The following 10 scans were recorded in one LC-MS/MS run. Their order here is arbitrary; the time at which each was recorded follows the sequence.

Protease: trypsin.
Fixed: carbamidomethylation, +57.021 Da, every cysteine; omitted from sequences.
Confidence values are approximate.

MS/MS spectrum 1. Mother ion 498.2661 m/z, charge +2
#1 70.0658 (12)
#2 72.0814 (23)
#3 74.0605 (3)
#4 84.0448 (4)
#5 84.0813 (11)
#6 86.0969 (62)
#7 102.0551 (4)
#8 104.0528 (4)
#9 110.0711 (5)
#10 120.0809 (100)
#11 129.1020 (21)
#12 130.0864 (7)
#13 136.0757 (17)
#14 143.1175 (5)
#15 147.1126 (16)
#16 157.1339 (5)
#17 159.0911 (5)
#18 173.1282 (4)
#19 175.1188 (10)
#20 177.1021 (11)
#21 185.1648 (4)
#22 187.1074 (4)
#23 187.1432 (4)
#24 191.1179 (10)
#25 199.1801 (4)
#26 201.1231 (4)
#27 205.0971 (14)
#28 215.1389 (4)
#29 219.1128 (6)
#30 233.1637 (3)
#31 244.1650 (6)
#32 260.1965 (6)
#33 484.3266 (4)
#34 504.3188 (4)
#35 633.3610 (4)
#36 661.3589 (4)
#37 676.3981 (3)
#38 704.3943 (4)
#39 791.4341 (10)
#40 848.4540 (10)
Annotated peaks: 147.1126 -> y1 +K | 260.1965 -> y2 +L | 504.3188 -> y4 +ML | 633.3610 -> y5 +E | 704.3943 -> y6 +A | 791.4341 -> y7 +S | 848.4540 -> y8 +G | 205.0971 -> b2 +FG | 129.1020 -> y1-H2O | 130.0864 -> y1-NH3 | 177.1021 -> a2 | 84.0448 -> immonium E-H2O | 84.0813 -> immonium K-NH3 | 86.0969 -> immonium L/I | 102.0551 -> immonium E | 104.0528 -> immonium M | 120.0809 -> immonium F
Candidates:
1) FGSAEMLLK: 0.99
Eluted at 42.9 min

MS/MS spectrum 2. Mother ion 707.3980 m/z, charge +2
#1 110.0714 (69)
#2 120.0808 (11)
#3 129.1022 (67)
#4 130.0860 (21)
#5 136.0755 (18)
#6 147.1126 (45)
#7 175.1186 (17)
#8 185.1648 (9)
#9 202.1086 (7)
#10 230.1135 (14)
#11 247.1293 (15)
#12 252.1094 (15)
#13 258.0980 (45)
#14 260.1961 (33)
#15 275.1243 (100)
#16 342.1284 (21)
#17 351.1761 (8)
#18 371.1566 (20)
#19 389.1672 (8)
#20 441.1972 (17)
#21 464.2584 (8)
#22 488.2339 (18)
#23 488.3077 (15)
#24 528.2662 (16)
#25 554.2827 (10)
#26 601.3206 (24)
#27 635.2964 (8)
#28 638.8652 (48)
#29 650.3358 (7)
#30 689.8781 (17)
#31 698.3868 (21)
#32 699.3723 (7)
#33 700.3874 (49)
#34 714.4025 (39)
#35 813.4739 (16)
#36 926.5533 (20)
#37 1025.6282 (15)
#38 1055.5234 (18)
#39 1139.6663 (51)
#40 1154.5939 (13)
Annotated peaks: 147.1126 -> y1 +K | 260.1961 -> y2 +L | 488.3077 -> y4 +EV | 700.3874 -> y6 +PD | 813.4739 -> y7 +L | 926.5533 -> y8 +I | 1025.6282 -> y9 +V | 1139.6663 -> y10 +N | 638.8652 -> y11++ +H | 275.1243 -> b2 +HH | 389.1672 -> b3 +N | 488.2339 -> b4 +V | 601.3206 -> b5 +I | 714.4025 -> b6 +L | 1055.5234 -> b9 +PDE | 528.2662 -> b9++ | 1154.5939 -> b10 +V | 129.1022 -> y1-H2O | 130.0860 -> y1-NH3 | 371.1566 -> b3-H2O | 247.1293 -> a2 | 698.3868 -> prec-H2O++ | 252.1094 -> internal HN | 342.1284 -> internal PDE | 351.1761 -> internal HNV | 441.1972 -> internal PDEV | 464.2584 -> internal HNVI | 554.2827 -> internal PDEVL | 110.0714 -> immonium H
Candidates:
1) HHNVILPDEVLK: 0.99
Eluted at 33.4 min

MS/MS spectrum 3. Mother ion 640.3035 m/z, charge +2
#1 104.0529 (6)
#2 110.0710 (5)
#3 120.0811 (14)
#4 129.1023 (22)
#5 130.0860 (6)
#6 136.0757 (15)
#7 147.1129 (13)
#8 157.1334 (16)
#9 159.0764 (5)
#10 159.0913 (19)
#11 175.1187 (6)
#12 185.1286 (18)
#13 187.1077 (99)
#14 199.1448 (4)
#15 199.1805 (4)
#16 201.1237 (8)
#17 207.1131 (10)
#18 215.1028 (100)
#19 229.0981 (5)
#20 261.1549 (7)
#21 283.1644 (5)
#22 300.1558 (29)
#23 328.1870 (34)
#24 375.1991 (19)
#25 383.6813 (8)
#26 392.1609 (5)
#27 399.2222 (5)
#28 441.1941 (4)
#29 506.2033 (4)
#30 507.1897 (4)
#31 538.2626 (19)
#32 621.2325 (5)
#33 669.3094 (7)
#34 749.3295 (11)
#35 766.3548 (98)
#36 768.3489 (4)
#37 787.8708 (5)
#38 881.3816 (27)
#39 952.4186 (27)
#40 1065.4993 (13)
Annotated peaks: 147.1129 -> y1 +K | 261.1549 -> y2 +N | 375.1991 -> y3 +N | 538.2626 -> y4 +Y | 766.3548 -> y6 +PM | 383.6813 -> y6++ | 881.3816 -> y7 +D | 441.1941 -> y7++ | 952.4186 -> y8 +A | 1065.4993 -> y9 +L | 215.1028 -> b2 +DV | 328.1870 -> b3 +L | 399.2222 -> b4 +A | 129.1023 -> y1-H2O | 130.0860 -> y1-NH3 | 749.3295 -> y6-NH3 | 187.1077 -> a2 | 157.1334 -> internal LA-CO | 185.1286 -> internal LA | 300.1558 -> internal LAD | 392.1609 -> internal PMY | 506.2033 -> internal PMYN | 507.1897 -> internal DPMY | 104.0529 -> immonium M | 136.0757 -> immonium Y
Candidates:
1) DVLADPMYNNK: 0.99
Eluted at 40.1 min

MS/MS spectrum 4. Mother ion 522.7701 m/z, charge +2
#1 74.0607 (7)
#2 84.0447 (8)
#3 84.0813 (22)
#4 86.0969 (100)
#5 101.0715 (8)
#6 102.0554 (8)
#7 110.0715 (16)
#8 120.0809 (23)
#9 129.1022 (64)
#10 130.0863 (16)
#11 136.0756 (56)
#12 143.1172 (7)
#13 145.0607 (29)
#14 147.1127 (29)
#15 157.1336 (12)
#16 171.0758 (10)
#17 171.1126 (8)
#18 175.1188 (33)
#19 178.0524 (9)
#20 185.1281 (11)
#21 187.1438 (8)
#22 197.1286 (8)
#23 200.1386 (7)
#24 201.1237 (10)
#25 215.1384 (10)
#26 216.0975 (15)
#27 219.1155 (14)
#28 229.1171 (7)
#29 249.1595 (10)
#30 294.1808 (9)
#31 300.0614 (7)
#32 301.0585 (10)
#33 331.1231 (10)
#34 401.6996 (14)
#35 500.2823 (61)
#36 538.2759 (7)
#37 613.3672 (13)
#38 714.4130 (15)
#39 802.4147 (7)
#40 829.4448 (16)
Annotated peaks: 175.1188 -> y1 +R | 500.2823 -> y4 +PVE | 613.3672 -> y5 +L | 714.4130 -> y6 +T | 829.4448 -> y7 +D | 145.0607 -> b2 +SG | 216.0975 -> b3 +A | 331.1231 -> b4 +D | 74.0607 -> immonium T | 84.0447 -> immonium E-H2O | 86.0969 -> immonium L/I | 102.0554 -> immonium E
Candidates:
1) SGADTLPVER: 0.99
Eluted at 26.6 min

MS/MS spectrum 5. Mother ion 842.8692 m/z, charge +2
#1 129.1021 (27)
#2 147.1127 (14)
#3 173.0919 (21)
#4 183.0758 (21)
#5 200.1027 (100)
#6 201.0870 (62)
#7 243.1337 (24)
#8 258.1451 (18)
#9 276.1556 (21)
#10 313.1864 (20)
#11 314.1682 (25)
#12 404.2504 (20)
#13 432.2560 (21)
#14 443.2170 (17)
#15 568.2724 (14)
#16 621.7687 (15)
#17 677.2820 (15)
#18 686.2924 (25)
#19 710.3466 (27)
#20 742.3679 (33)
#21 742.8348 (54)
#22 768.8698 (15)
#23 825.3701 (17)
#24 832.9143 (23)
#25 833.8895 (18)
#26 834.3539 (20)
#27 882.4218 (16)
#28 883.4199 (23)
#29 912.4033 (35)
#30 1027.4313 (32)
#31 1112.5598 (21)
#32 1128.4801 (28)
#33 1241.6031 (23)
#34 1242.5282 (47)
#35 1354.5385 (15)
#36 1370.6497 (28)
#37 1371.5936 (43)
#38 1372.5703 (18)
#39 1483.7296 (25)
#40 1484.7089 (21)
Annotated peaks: 147.1127 -> y1 +K | 276.1556 -> y2 +E | 432.2560 -> y3 +R | 710.3466 -> y5 +YD | 825.3701 -> y6 +D | 912.4033 -> y7 +S | 1027.4313 -> y8 +D | 1128.4801 -> y9 +T | 1242.5282 -> y10 +N | 621.7687 -> y10++ | 686.2924 -> y11++ +E | 742.8348 -> y12++ +I | 201.0870 -> b2 +AE | 314.1682 -> b3 +I | 443.2170 -> b4 +E | 129.1021 -> y1-H2O | 258.1451 -> y2-H2O | 1354.5385 -> y11-NH3 | 677.2820 -> y11-H2O++ | 183.0758 -> b2-H2O | 173.0919 -> a2 | 834.3539 -> prec-NH3++ | 243.1337 -> internal EI
Candidates:
1) AEIENTDSDYDREK: 0.99
Eluted at 18.9 min

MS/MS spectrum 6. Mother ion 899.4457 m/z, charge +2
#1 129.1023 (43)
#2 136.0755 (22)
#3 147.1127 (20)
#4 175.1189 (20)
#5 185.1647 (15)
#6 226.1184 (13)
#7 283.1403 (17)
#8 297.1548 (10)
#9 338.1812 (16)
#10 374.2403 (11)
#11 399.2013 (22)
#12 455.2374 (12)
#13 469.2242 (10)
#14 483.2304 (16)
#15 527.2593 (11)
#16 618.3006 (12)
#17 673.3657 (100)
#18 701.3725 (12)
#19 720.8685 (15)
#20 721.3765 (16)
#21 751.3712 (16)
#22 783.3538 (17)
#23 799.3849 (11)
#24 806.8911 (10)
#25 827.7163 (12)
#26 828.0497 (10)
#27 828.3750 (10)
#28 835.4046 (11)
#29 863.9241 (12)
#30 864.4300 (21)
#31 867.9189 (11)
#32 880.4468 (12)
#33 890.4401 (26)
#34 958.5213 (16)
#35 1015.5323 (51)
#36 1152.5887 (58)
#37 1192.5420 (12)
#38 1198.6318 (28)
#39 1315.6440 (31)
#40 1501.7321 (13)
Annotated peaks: 175.1189 -> y1 +R | 701.3725 -> y6 | 1015.5323 -> y10 | 1152.5887 -> y11 +H | 1315.6440 -> y12 +Y | 1501.7321 -> y13 +W | 751.3712 -> y13++ | 863.9241 -> y15++ +PQ | 297.1548 -> b3 +APQ | 483.2304 -> b4 +W | 783.3538 -> b6 +YH | 806.8911 -> y14-NH3++ | 455.2374 -> a4 | 890.4401 -> prec-H2O++ | 226.1184 -> internal PQ | 283.1403 -> internal GPQ | 136.0755 -> immonium Y | 864.4300 -> y15++ isotope
Candidates:
1) APQWYHGGTVFGPQPR: 0.99
Eluted at 39.6 min

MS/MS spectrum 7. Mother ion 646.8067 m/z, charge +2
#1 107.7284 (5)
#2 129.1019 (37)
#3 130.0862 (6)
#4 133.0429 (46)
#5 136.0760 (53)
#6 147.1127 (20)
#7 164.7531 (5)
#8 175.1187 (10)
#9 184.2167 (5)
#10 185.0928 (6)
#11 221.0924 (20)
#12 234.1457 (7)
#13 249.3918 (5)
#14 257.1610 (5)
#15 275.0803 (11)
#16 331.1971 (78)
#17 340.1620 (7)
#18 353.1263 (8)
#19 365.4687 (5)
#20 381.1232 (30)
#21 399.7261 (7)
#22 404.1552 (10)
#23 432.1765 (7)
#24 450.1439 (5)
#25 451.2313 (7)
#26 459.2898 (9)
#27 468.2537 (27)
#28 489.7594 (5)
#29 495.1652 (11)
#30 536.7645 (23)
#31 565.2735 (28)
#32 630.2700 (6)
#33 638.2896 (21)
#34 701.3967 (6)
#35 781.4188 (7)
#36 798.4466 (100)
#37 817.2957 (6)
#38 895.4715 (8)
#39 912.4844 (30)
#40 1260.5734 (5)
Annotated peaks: 147.1127 -> y1 +K | 234.1457 -> y2 +S | 331.1971 -> y3 +P | 459.2898 -> y4 +K | 701.3967 -> y6 +NQ | 798.4466 -> y7 +P | 399.7261 -> y7++ | 912.4844 -> y8 +N | 536.7645 -> y9++ +C | 565.2735 -> y10++ +G | 221.0924 -> b2 +YG | 381.1232 -> b3 +C | 495.1652 -> b4 +N | 129.1019 -> y1-H2O | 130.0862 -> y1-NH3 | 781.4188 -> y7-NH3 | 895.4715 -> y8-NH3 | 817.2957 -> b7-NH3 | 353.1263 -> a3 | 638.2896 -> prec-NH3++ | 185.0928 -> internal PS | 257.1610 -> internal QK | 275.0803 -> internal CN | 340.1620 -> internal PNQ | 468.2537 -> internal PNQK | 133.0429 -> immonium C(cam) | 136.0760 -> immonium Y
Candidates:
1) YGCNPNQKPSK: 0.99
Eluted at 9.8 min

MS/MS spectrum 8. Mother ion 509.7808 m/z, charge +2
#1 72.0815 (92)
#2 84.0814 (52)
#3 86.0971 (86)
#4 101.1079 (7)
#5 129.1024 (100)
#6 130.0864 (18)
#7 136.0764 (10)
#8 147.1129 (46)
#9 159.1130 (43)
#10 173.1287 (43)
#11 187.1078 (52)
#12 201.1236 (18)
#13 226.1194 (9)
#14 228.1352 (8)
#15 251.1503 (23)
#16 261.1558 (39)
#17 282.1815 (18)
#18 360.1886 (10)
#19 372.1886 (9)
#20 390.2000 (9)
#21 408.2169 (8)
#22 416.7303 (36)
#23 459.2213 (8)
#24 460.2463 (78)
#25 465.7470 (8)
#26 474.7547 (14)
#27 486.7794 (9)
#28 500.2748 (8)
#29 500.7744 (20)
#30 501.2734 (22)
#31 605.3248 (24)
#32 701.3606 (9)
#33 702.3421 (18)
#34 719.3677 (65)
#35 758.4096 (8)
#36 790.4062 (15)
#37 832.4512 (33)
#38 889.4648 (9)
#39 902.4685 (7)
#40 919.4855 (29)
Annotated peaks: 147.1129 -> y1 +K | 261.1558 -> y2 +N | 390.2000 -> y3 +E | 605.3248 -> y5 +SK | 719.3677 -> y6 +N | 360.1886 -> y6++ | 832.4512 -> y7 +I | 416.7303 -> y7++ | 919.4855 -> y8 +S | 460.2463 -> y8++ | 187.1078 -> b2 +VS | 758.4096 -> b7 | 129.1024 -> y1-H2O | 130.0864 -> y1-NH3 | 372.1886 -> y3-H2O | 701.3606 -> y6-H2O | 702.3421 -> y6-NH3 | 408.2169 -> y7-NH3++ | 282.1815 -> b3-H2O | 159.1130 -> a2 | 500.7744 -> prec-H2O++ | 173.1287 -> internal SI-CO | 201.1236 -> internal SI | 228.1352 -> internal IN | 459.2213 -> internal NSKE | 72.0815 -> immonium V | 84.0814 -> immonium K-NH3 | 86.0971 -> immonium L/I | 101.1079 -> immonium K | 501.2734 -> prec-H2O++ isotope
Candidates:
1) VSINSKENK: 0.99
Eluted at 9.6 min

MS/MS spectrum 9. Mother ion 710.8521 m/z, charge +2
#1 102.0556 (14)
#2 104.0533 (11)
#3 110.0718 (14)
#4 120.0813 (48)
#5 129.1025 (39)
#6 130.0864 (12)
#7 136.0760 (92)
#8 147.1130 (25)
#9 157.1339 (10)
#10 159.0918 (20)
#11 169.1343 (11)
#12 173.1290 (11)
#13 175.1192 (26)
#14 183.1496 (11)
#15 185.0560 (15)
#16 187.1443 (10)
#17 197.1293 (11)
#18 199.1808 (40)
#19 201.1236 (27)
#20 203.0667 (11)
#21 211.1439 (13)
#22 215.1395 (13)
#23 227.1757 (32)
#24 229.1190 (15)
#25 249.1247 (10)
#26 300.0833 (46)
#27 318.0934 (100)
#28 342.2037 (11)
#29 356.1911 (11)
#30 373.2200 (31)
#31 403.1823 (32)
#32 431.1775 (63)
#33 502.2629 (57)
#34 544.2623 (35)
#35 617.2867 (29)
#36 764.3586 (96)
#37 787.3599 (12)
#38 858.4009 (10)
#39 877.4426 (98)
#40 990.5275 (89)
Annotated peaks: 175.1192 -> y1 +R | 373.2200 -> y3 +PT | 502.2629 -> y4 +E | 617.2867 -> y5 +D | 764.3586 -> y6 +F | 877.4426 -> y7 +I | 990.5275 -> y8 +L | 203.0667 -> b2 +DS | 318.0934 -> b3 +D | 431.1775 -> b4 +I | 544.2623 -> b5 +L | 356.1911 -> y3-NH3 | 185.0560 -> b2-H2O | 300.0833 -> b3-H2O | 403.1823 -> a4 | 199.1808 -> internal IL-CO | 201.1236 -> internal DI-CO | 227.1757 -> internal IL | 229.1190 -> internal DI | 342.2037 -> internal DIL | 102.0556 -> immonium E | 120.0813 -> immonium F
Candidates:
1) DSDILIFDEPTR: 0.99
Eluted at 54.4 min

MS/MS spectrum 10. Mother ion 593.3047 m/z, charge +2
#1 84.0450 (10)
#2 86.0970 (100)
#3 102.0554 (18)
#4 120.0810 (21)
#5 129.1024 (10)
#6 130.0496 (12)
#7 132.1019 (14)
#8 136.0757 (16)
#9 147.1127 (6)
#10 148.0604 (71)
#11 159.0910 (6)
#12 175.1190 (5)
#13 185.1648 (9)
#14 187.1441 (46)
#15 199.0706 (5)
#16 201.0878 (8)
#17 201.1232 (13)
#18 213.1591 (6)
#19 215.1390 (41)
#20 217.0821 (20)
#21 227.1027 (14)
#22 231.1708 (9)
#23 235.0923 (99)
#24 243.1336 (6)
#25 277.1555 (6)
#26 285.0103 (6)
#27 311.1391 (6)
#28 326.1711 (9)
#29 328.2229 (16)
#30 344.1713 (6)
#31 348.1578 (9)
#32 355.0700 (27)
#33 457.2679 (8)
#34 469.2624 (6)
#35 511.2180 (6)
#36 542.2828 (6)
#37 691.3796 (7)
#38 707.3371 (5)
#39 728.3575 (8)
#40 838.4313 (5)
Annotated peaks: 148.0604 -> y1 +E | 235.0923 -> y2 +S | 215.1390 -> b2 +TL | 328.2229 -> b3 +L | 838.4313 -> b7 | 130.0496 -> y1-H2O | 217.0821 -> y2-H2O | 691.3796 -> b6-H2O | 187.1441 -> a2 | 201.0878 -> internal AE | 201.1232 -> internal IS | 243.1336 -> internal EI | 277.1555 -> internal LY | 311.1391 -> internal YF | 348.1578 -> internal FAE | 511.2180 -> internal YFAE | 84.0450 -> immonium E-H2O | 86.0970 -> immonium L/I | 102.0554 -> immonium E | 120.0810 -> immonium F | 136.0757 -> immonium Y
Candidates:
1) TLLYFAEISE: 0.99
Eluted at 58.1 min